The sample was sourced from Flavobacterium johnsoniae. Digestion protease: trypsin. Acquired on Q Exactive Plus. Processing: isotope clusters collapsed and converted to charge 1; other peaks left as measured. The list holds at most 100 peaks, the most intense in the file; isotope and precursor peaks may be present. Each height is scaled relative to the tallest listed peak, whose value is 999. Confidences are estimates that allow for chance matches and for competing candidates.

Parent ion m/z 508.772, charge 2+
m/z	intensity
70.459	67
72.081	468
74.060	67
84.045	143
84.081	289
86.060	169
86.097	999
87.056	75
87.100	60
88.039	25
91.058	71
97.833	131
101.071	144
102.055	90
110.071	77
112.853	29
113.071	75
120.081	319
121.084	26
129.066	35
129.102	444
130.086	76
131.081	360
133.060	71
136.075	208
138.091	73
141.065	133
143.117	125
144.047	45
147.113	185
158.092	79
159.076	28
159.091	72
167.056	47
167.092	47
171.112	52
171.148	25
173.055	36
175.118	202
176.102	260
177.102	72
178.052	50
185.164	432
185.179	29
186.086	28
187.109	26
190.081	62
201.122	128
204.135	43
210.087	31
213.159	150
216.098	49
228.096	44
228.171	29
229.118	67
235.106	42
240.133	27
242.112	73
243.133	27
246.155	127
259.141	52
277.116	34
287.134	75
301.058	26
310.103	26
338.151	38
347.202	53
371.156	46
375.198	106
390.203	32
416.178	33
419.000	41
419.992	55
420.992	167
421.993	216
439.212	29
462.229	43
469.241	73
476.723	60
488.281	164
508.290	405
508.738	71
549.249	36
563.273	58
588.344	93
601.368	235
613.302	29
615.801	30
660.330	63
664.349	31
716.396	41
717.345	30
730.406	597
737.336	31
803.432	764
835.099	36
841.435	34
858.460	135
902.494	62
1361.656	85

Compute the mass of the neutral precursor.
Subtract 1.00728 from the m/z and multiply the result by 2: 1015.529 Da.

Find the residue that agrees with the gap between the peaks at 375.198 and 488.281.
With a residue mass of 113.084, leucine or isoleucine (L/I) matches the gap of 113.083.

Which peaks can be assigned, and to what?
- y1, 175.12
- y2, 246.16
- y3, 375.20
- y4, 488.28
- y5, 601.37
- y6, 730.41
- y7, 858.46
- b1, 159.08
- b2, 287.13
- b3, 416.18
- y1-NH3, 158.09
- y7-NH3, 841.44
- a1, 131.08
- a2, 259.14
- imm(T), 74.06
- imm(E-H2O), 84.05
- imm(L/I), 86.10
- imm(Q), 101.07
- imm(E), 102.06
- imm(L/I) M+1, 87.10

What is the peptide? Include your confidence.
1. (cam)-TQELIEAR (90%)

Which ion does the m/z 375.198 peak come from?
m/z 375.198 = y3; the last 3 residues (EAR), charge 1+.

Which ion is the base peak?
m/z: 86.097 | Ion: imm(L/I) | Description: the immonium ion of leucine or isoleucine

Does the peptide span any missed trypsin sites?
Missed cleavages: none.

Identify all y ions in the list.
y1, y2, y3, y4, y5, y6 and y7.